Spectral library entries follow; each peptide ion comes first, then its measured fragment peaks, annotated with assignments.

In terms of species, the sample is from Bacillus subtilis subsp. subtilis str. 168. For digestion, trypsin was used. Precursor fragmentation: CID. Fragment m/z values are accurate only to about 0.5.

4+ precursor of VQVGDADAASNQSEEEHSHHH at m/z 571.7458
175.13	4	?
228.15	10	b2
268.14	4	?
269.06	4	?
327.28	7	b3
332.19	5	?
378.75	7	?
397.00	5	?
405.35	6	?
414.27	14	?
456.76	7	?
457.67	9	b10^2 or y11^3
458.53	4	?
468.37	4	?
474.42	5	?
478.43	4	?
481.10	3	?
486.66	22	y12^3
497.05	3	?
499.40	7	?
501.38	3	?
504.52	10	?
508.34	14	?
510.46	19	y13^3
520.05	7	?
528.12	6	?
528.83	5	?
533.96	17	y14^3
536.40	5	?
537.69	6	?
538.37	4	?
553.42	11	b6-17
554.37	25	?
555.32	14	?
562.72	26	?
563.42	28	?
564.78	11	y9^2
620.07	5	?
628.83	22	y10^2
647.46	9	?
649.45	7	?
653.54	7	?
674.60	6	?
677.69	3	?
680.70	44	?
685.61	44	y11^2 or b7
686.59	76	y19^3 or b14^2
687.51	4	?
711.39	4	?
717.76	4	?
720.64	12	?
729.56	100	y12^2
730.38	11	?
756.30	32	b8
757.28	12	b8 13C
765.08	39	y13^2
765.89	5	?
800.53	8	y14^2
809.20	3	?
812.56	12	?
827.41	5	b9
828.53	4	?
849.04	4	?
902.64	6	?
Chance of being right: 0.99

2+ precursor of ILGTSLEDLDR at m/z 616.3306
199.15	7	a2
207.15	2	?
227.18	10	b2
228.09	1	?
284.30	2	?
290.16	3	y2
340.24	1	?
348.23	1	?
357.22	1	?
367.19	3	b4-18
385.28	4	?
403.25	4	y3
454.33	5	b5-18
472.14	5	?
485.33	2	?
494.29	7	y9-18^2
501.28	2	y4-17
503.51	4	y9^2
518.35	8	y4
530.21	1	?
538.72	1	?
549.47	2	?
550.89	6	y10-18^2
555.65	1	?
557.40	2	a6
559.76	10	y10^2
560.55	2	?
565.20	2	?
566.26	2	?
567.33	6	b6-18
578.65	1	?
585.30	9	b6
589.68	2	?
592.00	1	?
593.46	1	?
594.74	2	?
598.34	16	?
599.36	3	?
601.38	2	?
607.28	50	precursor-18^2
607.94	8	?
635.40	2	?
647.33	19	y5
696.46	2	b7-18
714.45	2	b7
734.47	2	?
750.42	13	?
760.42	15	y6
807.04	4	?
809.09	2	?
818.02	9	?
829.34	3	?
847.43	30	y7
848.55	2	y7 13C
858.59	6	?
867.74	2	?
924.67	2	?
942.71	1	?
948.45	8	y8
987.59	6	y9-18
1005.51	100	y9
1006.53	8	y9 13C
1057.65	2	?
1118.78	3	?
Chance of being right: 0.99

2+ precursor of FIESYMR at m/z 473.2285
175.13	2	y1
233.14	30	a2
257.10	1	?
260.51	2	?
261.14	22	b2
274.06	2	?
306.20	1	y2
390.16	4	b3
402.26	1	?
416.17	1	?
455.51	1	?
464.24	7	precursor-18^2
515.40	3	?
556.25	15	y4
622.27	1	b5-18
640.45	1	?
667.46	2	?
671.42	6	?
672.43	2	?
685.33	100	y5
686.38	2	y5 13C
798.57	2	y6
Chance of being right: 0.98

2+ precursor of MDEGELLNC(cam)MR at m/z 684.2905
256.17	53	?
271.15	10	?
284.16	63	?
341.02	25	?
353.28	12	?
355.19	9	?
384.30	37	?
397.38	61	?
429.08	52	?
431.19	14	?
466.19	30	y3
510.42	13	?
516.22	9	?
544.33	12	b5-18
553.17	13	?
561.38	13	y9^2
562.29	15	b5 or y4-18
571.36	11	?
580.30	100	y4
581.31	10	y4 13C
609.44	30	?
619.10	10	y10^2
627.31	10	?
630.09	19	?
631.20	18	?
631.98	11	?
639.38	14	?
640.44	10	?
647.58	9	?
649.38	11	?
656.41	9	?
657.32	23	b6-18
663.42	10	?
665.84	13	?
666.51	36	?
667.41	19	?
672.09	30	?
675.18	58	?
676.34	24	?
693.39	73	y5
711.70	23	?
760.72	13	?
761.59	23	?
770.43	9	b7-18
788.56	29	b7
796.68	9	?
802.29	14	?
806.50	65	y6
812.65	12	?
823.56	26	?
824.68	17	?
825.82	81	?
826.64	39	?
889.90	9	?
902.66	16	?
903.96	19	?
904.62	9	?
925.90	11	?
935.60	14	y7
936.71	18	?
937.67	9	?
938.94	10	?
992.64	34	y8
1121.71	15	y9
Chance of being right: 0.99

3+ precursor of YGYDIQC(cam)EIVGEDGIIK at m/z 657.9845
415.75	10	y8^2
430.37	4	y4
469.71	5	?
496.35	3	?
499.28	2	b4
503.36	3	?
515.51	7	?
533.69	3	?
541.38	2	?
545.24	8	?
557.85	15	?
571.76	35	b9^2
572.43	5	?
577.34	3	?
582.90	3	?
592.27	3	?
593.73	2	?
597.52	2	?
607.60	3	?
612.33	18	b5
613.35	3	b5 13C
617.05	14	y11^2
620.69	6	?
621.47	50	b10^2
622.70	7	?
630.51	4	?
631.44	3	?
635.65	3	?
639.76	4	?
640.47	8	?
641.48	5	?
642.64	3	?
643.65	3	?
649.16	24	?
649.92	2	?
674.48	13	y6
681.05	5	y12^2
703.45	3	?
713.52	4	?
714.63	3	?
723.45	3	?
731.46	100	y7
732.44	19	y7 13C
740.45	10	b6
741.37	4	b6 13C
789.57	3	?
800.61	7	?
830.53	51	y8
831.53	8	y8 13C
842.96	4	?
851.37	5	?
853.52	3	?
857.25	9	b15^2
861.34	4	?
873.12	4	?
876.61	3	y15^2
900.59	3	?
913.76	9	b16^2
943.63	5	y9
1029.49	40	b8
1030.58	7	b8 13C
1141.89	4	?
1142.57	35	b9
1143.65	12	b9 13C
Chance of being right: 0.99